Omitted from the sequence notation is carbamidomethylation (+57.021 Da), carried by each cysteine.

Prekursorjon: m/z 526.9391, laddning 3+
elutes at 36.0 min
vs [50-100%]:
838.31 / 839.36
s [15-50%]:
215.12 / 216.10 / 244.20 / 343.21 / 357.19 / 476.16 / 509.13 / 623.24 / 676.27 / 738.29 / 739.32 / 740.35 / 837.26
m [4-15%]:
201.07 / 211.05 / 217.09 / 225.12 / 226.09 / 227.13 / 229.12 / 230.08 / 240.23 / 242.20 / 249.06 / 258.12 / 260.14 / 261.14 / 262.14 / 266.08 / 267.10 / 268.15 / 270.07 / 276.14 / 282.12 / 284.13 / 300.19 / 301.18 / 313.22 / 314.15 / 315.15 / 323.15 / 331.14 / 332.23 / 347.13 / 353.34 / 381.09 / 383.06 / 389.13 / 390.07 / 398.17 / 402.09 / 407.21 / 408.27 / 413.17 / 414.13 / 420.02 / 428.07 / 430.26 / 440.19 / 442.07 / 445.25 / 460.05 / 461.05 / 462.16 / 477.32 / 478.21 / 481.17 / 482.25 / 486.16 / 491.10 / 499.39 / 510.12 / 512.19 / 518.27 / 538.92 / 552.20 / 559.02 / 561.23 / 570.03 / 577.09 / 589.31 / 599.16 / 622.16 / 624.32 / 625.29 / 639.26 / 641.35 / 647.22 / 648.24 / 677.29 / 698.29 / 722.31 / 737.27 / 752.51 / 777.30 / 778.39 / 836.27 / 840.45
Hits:
1. AIDQGPGYTSISLEK, probability 90%
Modified residues: none; Precursor error: +1.1 ppm; Share of listed intensity explained: 11%; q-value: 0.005; From protein: Iron(3+)-hydroxamate-binding protein FhuD (fhuD, P37580); Residues: 232-246; Neutral mass: 1577.795 Da; Residues whose order the peaks leave open: A1-D3, G5-P6, S12-L13, E14-K15
Labelled peaks: [(276.14, "y_2"), (300.19, "b_3"), (428.07, "b_4"), (476.16, "y_4"), (499.39, "y_9^2"), (589.31, "y_5"), (639.26, "b_7"), (676.27, "y_6"), (677.29, "y_6 isotope"), (777.30, "y_7"), (778.39, "y_7 isotope")]

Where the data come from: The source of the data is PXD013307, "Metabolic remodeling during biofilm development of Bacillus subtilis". Organism of origin: Bacillus subtilis subsp. subtilis NCIB 3610 = ATCC 6051 = DSM 10. The sample: strain: NCIB 3610; material: pellicle biofilm cells; time: 32 h. For digestion, trypsin was used. The fragmentation method was HCD. Fragment tolerance: 0.5 m/z.